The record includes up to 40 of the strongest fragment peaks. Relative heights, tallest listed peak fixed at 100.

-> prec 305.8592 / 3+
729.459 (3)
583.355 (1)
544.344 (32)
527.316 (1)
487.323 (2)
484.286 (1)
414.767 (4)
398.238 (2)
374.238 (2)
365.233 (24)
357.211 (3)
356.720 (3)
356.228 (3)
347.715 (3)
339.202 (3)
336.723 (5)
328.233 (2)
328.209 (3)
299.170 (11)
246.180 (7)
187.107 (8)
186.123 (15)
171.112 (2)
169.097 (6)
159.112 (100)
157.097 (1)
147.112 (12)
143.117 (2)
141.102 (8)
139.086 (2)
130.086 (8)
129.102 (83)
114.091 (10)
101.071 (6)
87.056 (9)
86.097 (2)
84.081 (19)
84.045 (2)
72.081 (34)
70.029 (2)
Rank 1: SVGKGLQVK
Reliability: high, 99%
Mods: none
Elemental formula: C40H74N12O12
Intensity explained: 91%
Bonds covered: 8 of 8
Precursor neutral mass: 914.556 Da
Order not shown by the fragments: none
Marked peaks: 72.081: Imm-V, 84.045: Imm-Q-NH3, 84.081: Imm-K-NH3, 86.097: Imm-L/I, 101.071: Imm-Q, 129.102: y1-H2O, 130.086: y1-NH3, 143.117: GL-CO internal, 147.112: y1, 157.097: VG internal, 159.112: a2, 169.097: b2-H2O, 171.112: GL internal, 186.123: GK internal, 187.107: b2, 246.180: y2, 299.170: GLQ internal, 328.209: y6-NH3++, 336.723: y6++, 356.228: y3-H2O, 356.720: y7-NH3++, 357.211: y3-NH3, 365.233: y7++, 374.238: y3, 398.238: GLQV internal, 414.767: y8++, 487.323: y4, 527.316: y5-NH3, 544.344: y5, 729.459: y7

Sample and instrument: Source organism: Homo sapiens. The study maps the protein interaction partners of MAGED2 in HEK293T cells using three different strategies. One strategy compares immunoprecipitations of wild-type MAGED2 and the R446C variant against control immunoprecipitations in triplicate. Experimental condition: strain: HEK293T; material: cells. Digestion of the proteins employed trypsin. The experiment used HCD for fragmentation.